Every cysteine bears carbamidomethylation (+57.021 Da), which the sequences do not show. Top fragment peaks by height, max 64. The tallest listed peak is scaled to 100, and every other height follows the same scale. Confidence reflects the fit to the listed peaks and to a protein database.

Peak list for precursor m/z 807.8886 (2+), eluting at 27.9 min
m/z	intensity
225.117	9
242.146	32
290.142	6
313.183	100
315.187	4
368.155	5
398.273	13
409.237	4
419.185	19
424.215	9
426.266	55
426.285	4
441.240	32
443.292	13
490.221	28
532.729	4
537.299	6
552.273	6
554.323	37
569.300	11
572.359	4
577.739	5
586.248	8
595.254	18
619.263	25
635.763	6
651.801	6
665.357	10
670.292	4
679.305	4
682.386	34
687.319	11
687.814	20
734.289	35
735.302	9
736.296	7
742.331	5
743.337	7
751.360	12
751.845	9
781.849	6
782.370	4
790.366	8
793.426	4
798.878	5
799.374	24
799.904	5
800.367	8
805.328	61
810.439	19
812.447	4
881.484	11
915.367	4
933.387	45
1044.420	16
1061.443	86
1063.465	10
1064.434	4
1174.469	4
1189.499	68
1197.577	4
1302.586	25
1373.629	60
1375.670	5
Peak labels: 290.142 (y2), 419.185 (y3), 490.221 (y4), 619.263 (y5), 734.289 (y6), 805.328 (y7), 933.387 (y8), 1061.443 (y9), 1189.499 (y10), 595.254 (y10++), 1302.586 (y11), 651.801 (y11++), 1373.629 (y12), 687.319 (y12++), 751.360 (y13++), 242.146 (b2), 313.183 (b3), 426.266 (b4), 554.323 (b5), 682.386 (b6), 810.439 (b7), 881.484 (b8), 915.367 (y8-H2O), 1044.420 (y9-NH3), 586.248 (y10-H2O++), 742.331 (y13-H2O++), 409.237 (b4-NH3), 537.299 (b5-NH3), 665.357 (b6-NH3), 793.426 (b7-NH3), 398.273 (a4), 798.878 (precursor-H2O++), 799.374 (precursor-NH3++), 441.240 (QALQ internal)
Best hit: IQALQQQADEAEDR
Match confidence: confident
Chemical formula: C65H107N21O27
Precursor error: -1.2 ppm
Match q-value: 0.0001
Organism: Homo sapiens
Neutral mass: 1613.763 Da
Residues the ladder does not order: D13-R14

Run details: The sample derives from Homo sapiens. The sample: strain: FreeStyle 293-F; material: cells; treatment: vehicle (DMSO); time: 10 min. Digestion of the proteins employed trypsin.